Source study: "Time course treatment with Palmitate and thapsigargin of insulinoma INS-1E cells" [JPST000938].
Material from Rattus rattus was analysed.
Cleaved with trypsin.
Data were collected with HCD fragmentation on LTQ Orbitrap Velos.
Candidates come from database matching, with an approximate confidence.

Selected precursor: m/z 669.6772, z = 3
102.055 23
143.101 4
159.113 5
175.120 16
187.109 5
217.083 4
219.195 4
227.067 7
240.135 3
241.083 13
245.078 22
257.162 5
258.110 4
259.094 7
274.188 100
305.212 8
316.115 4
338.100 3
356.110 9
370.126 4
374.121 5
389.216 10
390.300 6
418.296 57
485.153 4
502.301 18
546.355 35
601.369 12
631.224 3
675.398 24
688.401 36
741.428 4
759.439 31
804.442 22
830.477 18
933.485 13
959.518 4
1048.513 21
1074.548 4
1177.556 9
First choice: (itraq8)-IQEEEDEAASVLDVR
Chance of being right: 99%
Runners-up: none in contention
Calculated mass: 2006.0111 Da
Share of listed intensity explained: 96%
Bond coverage: 14 of 14
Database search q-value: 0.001
Source protein: REST corepressor 1 (Rcor1, M0R3J8)
Position in protein: 462-476
Observed mass: 2006.010 Da
Peak labels: 102.055 immonium E, 159.113 SV-CO internal, 175.120 y1, 187.109 SV internal, 217.083 ED-CO internal, 227.067 ED-H2O internal, 241.083 EE-H2O internal, 245.078 ED internal, 257.162 y2-NH3, 258.110 QE internal, 259.094 EE internal, 274.188 y2, 305.212 cleaved tag, 316.115 DEA internal, 356.110 EED-H2O internal, 374.121 EED internal, 389.216 y3, 390.300 a1, 418.296 b1, 502.301 y4, 546.355 b2, 601.369 y5, 675.398 b3, 688.401 y6, 741.428 y7-H2O, 759.439 y7, 804.442 b4, 830.477 y8, 933.485 b5, 959.518 y9, 1048.513 b6, 1074.548 y10, 1177.556 b7